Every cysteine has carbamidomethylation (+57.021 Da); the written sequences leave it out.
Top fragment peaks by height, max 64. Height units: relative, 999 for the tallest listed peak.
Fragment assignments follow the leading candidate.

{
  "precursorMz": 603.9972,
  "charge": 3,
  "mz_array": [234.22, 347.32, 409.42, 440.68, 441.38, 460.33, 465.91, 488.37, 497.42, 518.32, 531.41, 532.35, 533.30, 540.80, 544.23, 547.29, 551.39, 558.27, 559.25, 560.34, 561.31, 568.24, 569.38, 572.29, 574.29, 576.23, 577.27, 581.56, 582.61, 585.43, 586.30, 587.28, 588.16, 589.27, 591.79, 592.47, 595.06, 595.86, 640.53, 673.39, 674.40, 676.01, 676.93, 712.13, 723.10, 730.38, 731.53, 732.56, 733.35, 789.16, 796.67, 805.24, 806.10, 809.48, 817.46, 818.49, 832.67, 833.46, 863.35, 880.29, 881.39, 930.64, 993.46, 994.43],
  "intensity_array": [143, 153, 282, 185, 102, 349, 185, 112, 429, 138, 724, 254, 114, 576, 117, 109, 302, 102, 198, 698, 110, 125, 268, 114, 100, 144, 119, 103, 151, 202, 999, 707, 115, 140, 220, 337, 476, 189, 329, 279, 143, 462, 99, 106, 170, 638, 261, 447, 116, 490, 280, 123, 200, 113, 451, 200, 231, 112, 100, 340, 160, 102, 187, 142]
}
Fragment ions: 234.22 (y2), 347.32 (y3), 409.42 (y9²⁺), 460.33 (y4), 465.91 (y10²⁺), 488.37 (b9-H2O²⁺), 497.42 (b9²⁺), 531.41 (y5), 532.35 (y5 M+1), 540.80 (b10²⁺), 560.34 (b11-H2O²⁺), 569.38 (b11²⁺), 640.53 (b13²⁺), 673.39 (y7), 674.40 (y7 M+1), 676.01 (b14²⁺), 730.38 (y8), 731.53 (y8 M+1), 732.56 (b15²⁺), 789.16 (b16²⁺), 809.48 (b7), 817.46 (y9), 818.49 (y9 M+1), 832.67 (b17²⁺), 863.35 (b8-NH3), 880.29 (b8), 881.39 (b8 M+1), 930.64 (y10), 993.46 (b9), 994.43 (b9 M+1)
Peptide: LSFAENFALSGAAAIISK, high
Elemental formula: C83H132N20O25; Theoretical neutral mass: 1808.9672 Da; Precursor mass error: +1.4 ppm; Matched intensity: 57%

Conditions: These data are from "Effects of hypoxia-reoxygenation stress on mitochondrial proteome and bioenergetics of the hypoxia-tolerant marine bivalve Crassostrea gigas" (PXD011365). The biological material was derived from Magallana gigas. Sample details: material: gill mitochondria; extract: phosphoprotein-enriched mitochondrial proteins. Proteins were cut into peptides with trypsin. Fragments were measured at unit resolution, so match them within 0.5 m/z.